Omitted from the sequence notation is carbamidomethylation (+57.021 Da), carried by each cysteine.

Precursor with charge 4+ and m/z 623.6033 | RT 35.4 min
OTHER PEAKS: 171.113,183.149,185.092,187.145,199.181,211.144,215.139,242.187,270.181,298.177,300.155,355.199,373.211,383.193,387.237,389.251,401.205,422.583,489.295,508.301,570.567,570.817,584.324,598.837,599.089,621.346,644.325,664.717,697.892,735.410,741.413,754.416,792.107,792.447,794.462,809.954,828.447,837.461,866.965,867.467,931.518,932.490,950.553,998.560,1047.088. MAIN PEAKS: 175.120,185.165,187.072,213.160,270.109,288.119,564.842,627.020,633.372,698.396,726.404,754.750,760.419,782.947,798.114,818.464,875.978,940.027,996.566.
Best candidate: VLGETIKDALGEHILERVETIR
Estimated probability: 99%
Mods: none | Chemical formula: C109H187N31O35 | Calculated monoisotopic mass: 2490.3806 Da | Intensity explained: 86% | Bonds covered: 18 of 21 | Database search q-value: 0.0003 | Observed mass: 2490.384 Da
Marked peaks: 175.120 y1, 389.251 y3, 387.237 y6++, 508.301 y8++, 564.842 y9++, 633.372 y10++, 422.583 y10+++, 697.892 y11++, 726.404 y12++, 782.947 y13++, 818.464 y14++, 875.978 y15++, 584.324 y15+++, 940.027 y16++, 627.020 y16+++, 996.566 y17++, 664.717 y17+++, 1047.088 y18++, 698.396 y18+++, 741.413 y19+++, 760.419 y20+++, 570.567 y20++++, 798.114 y21+++, 598.837 y21++++, 213.160 b2, 270.181 b3, 735.410 b20+++, 998.560 y8-NH3, 809.954 y14-NH3++, 866.965 y15-H2O++, 867.467 y15-NH3++, 931.518 y16-NH3++, 185.165 a2, 242.187 a3, 171.113 int LG, 187.072 int GE, 187.145 int TI-CO, 215.139 int TI, 270.109 int GET-H2O, 288.119 int GET, 300.155 int LGE, 401.205 int LGET, 570.817 y20++++ isotope, 599.089 y21++++ isotope

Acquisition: Digested with trypsin. Mass spectrometer: Q Exactive. Fragmentation method: HCD.